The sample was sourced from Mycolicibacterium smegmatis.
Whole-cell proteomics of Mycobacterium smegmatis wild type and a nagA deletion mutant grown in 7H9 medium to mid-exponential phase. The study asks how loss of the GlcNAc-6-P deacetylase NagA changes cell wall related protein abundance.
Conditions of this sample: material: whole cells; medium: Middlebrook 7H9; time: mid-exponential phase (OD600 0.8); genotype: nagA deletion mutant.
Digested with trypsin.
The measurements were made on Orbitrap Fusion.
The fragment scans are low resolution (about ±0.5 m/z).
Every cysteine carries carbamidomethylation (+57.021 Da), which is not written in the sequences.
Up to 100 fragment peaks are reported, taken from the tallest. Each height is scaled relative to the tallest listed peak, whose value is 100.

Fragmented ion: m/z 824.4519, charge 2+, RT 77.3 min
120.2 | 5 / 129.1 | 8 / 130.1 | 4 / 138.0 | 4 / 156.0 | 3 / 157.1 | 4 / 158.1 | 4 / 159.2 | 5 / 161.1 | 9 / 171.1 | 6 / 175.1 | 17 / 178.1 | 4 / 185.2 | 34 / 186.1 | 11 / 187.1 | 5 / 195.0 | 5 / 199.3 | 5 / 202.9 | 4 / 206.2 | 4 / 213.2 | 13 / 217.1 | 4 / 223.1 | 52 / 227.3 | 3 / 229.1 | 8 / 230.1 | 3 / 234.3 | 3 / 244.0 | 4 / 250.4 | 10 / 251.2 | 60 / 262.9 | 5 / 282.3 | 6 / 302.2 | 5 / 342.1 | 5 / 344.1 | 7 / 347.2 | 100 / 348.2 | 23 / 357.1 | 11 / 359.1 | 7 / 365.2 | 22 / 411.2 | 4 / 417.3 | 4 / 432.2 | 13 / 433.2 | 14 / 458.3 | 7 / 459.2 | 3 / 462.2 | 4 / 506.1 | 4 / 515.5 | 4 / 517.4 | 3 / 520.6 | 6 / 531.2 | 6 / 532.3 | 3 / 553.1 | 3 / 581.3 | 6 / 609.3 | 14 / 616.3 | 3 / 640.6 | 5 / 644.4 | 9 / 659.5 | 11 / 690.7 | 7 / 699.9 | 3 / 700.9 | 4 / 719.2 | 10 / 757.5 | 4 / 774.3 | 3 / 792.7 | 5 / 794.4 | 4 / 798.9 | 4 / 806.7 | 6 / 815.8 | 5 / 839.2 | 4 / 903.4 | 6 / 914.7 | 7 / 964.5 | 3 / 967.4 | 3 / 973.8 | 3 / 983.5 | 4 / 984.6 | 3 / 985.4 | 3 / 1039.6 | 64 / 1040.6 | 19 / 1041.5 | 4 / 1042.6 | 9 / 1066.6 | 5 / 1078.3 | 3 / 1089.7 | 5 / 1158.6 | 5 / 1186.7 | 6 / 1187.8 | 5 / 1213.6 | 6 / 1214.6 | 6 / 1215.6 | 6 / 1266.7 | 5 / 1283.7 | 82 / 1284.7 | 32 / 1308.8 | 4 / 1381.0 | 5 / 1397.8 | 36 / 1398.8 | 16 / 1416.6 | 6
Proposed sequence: HLNPFPANLGEVLAR
Match confidence: high
Chemical formula: C75H118N22O20
Calculated monoisotopic mass: 1646.8893 Da
Precursor mass error: -0.0 ppm
Cleavages seen: 8 of 14
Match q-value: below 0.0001
Protein's organism: Mycolicibacterium smegmatis
Order not shown by the fragments: H1-L2, P6-N8, G10-E11, V12-A14
Annotated peaks: 157.1: y1-H2O | 175.1: y1 | 223.1: a2 | 229.1: y2-NH3 | 251.2: b2 | 347.2: b3-H2O | 365.2: b3 | 458.3: y4 | 462.2: b4 | 581.3: a5 | 609.3: b5 | 644.4: y6 | 757.5: y7 | 1039.6: y10 | 1040.6: y10 13C | 1186.7: y11 | 1187.8: y11 13C | 1266.7: y12-NH3 | 1283.7: y12 | 1284.7: y12 13C | 1397.8: y13 | 1398.8: y13 13C